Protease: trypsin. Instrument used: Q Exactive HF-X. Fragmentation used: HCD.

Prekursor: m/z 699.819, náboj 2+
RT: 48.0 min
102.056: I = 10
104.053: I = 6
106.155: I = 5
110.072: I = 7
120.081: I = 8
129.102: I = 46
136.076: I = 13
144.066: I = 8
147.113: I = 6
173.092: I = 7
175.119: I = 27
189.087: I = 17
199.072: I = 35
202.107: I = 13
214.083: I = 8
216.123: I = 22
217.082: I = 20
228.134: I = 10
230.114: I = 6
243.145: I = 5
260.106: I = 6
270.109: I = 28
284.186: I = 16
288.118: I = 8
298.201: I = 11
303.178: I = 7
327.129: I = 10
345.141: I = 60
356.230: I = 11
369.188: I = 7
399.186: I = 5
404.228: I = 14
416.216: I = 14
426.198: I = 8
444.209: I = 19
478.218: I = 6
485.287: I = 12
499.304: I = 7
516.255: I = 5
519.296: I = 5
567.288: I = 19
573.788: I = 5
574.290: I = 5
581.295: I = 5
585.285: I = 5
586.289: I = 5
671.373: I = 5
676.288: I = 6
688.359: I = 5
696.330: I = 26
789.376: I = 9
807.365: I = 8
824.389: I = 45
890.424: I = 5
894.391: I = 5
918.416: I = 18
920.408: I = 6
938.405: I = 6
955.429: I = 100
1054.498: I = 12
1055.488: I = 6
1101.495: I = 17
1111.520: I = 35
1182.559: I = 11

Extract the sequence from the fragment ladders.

Precursor m/z 699.819 at 2+ works out to 1397.623 Da neutral mass.

Reading the y ions from the C-terminus, with water plus a proton (19.018) as the start:
y1 175.119: +156.101 = R
y2 303.178: +128.059 = Q
y3 404.228: +101.050 = T
y4 567.288: +163.060 = Y
y5 696.330: +129.042 = E
y6 824.389: +128.059 = Q
y7 955.429: +131.040 = M
y8 1054.498: +99.069 = V
y9 1111.520: +57.022 = G
y10 1182.559: +71.039 = A
How far from the last y ion to MH+? 216.07 = a gap, perhaps D + T, or E + S

Reading the b ions from the N-terminus, with a proton (1.007) as the start:
b2 217.082: +216.075 = a gap, perhaps D + T, or E + S
b3 288.118: +71.036 = A
b4 345.141: +57.023 = G
b5 444.209: +99.068 = V

So far the sequence reads <gap 216.075>AGVMQEYTQR, with masses in place of the unread parts.

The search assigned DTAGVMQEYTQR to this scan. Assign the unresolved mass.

DT weighs 216.075, for the gap of 216.075.
Total: 1397.625 Da calculated, 1397.623 Da from the precursor.

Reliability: almost certain, 99%
Peaks accounted for: immonium E (102.06), immonium M (104.05), immonium Y (136.08), internal-TA (173.09), y1+ (175.12), a2+ (189.09), b2-H2O+ (199.07), b2+ (217.08), internal-AGV (228.13), internal-TQ (230.11), internal-MQ (260.11), b3-H2O+ (270.11), b3+ (288.12), y2+ (303.18), b4-H2O+ (327.13), b4+ (345.14), y3+ (404.23), a5+ (416.22), b5-H2O+ (426.20), b5+ (444.21), y7++ (478.22), y4+ (567.29), y5+ (696.33), y6-NH3+ (807.37), y6+ (824.39), y7-NH3+ (938.41), y7+ (955.43), y8+ (1054.50), y9+ (1111.52), y10+ (1182.56)